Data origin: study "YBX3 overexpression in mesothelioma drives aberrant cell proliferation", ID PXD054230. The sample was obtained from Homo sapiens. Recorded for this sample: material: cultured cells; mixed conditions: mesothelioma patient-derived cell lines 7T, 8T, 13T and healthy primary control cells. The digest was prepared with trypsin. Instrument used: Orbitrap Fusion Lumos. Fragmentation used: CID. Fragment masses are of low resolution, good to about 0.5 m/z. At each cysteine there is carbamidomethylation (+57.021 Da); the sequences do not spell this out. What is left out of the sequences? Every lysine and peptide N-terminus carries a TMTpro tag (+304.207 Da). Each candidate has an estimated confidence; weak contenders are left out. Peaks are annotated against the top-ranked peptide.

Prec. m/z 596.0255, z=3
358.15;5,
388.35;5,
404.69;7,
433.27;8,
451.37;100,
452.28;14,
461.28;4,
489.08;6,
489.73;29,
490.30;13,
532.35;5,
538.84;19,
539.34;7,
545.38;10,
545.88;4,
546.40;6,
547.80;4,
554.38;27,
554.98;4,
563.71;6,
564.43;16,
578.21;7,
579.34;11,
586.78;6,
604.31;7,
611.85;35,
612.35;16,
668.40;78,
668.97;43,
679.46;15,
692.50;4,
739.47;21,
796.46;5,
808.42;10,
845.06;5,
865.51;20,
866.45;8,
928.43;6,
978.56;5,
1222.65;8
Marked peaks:
- y1 +K, 451.37
- y2 +L, 564.43
- y3 +D, 679.46
- y4 +E, 808.42
- y4++, 404.69
- y5++ +I, 461.28
- b2 +LN, 532.35
- b5 +IGY, 865.51
- b6 +I, 978.56
- b6++, 489.73
- b7++ +E, 554.38
- b8 +D, 1222.65
- b8++, 611.85
- b9++ +L, 668.40
- b7-H2O++, 545.38
- b5++ or y1-H2O, 433.27
- y1 13C, 452.28
- b5 13C, 866.45
Peptide call: LNIGYIEDLK, very high
PTMs: only the fixed ones
Bonds covered: 6 of 9
Source protein: Plasminogen activator inhibitor 2 (SERPINB2, P05120)
Residues: 241-250
Protein's organism: Homo sapiens
Neutral mass: 1785.055 Da
Order taken from the database: L1-N2, I3-Y5